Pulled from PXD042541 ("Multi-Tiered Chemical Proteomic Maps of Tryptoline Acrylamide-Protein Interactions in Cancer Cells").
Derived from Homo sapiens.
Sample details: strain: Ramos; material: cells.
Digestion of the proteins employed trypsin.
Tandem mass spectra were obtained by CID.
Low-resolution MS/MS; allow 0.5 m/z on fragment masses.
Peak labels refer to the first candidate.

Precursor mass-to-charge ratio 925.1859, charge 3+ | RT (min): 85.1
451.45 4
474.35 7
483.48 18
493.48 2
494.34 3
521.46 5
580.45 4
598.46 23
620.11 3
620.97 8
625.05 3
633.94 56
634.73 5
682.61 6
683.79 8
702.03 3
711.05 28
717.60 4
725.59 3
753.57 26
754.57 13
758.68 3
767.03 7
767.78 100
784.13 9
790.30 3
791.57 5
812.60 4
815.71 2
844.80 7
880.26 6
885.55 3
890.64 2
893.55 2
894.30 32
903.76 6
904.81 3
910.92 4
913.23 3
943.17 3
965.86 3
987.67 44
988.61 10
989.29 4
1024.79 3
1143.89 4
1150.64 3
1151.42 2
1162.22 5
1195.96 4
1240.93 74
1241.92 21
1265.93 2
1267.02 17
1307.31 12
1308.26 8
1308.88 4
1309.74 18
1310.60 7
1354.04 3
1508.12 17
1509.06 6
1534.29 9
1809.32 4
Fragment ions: y4 at 474.35, y7 +TTD at 791.57, y8 +V at 890.64, y9 +P at 987.67, y11 +GV at 1143.89, y12 +P at 1240.93, y12 2+ at 620.97, y13 +L at 1354.04, y15 +PG at 1508.12, y16 2+ +A at 790.30, y18 +TE at 1809.32, b3 +[TMTpro]-K[TMTpro]ID at 965.86, b3 2+ at 483.48, b5 +TE at 1195.96, b5 2+ at 598.46, b6 +A at 1267.02, b6 2+ at 633.94, b7 2+ +P at 682.61, b8 2+ +G at 711.05, b9 +L at 1534.29, b9 2+ at 767.78, b11 2+ +PG at 844.80, b12 2+ +V at 894.30, y9 iso1 at 988.61, y12 iso1 at 1241.92, y15 iso1 at 1509.06
Interpretation: [TMTpro]-K[TMTpro]IDTEAPGLPGVPVTTDAMPR 0.99
Modifications: a TMTpro tag on the N-terminus and a TMTpro tag on K1 | Formula: C110[13C]14H207N27[15N]4O37S | Precursor mass error: +0.6 ppm | Cleavages seen: 12 of 20 | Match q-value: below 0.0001 | Protein: Uncharacterized protein C15orf39 (C15orf39, Q6ZRI6) | Residues: 620-640 | Organism: Homo sapiens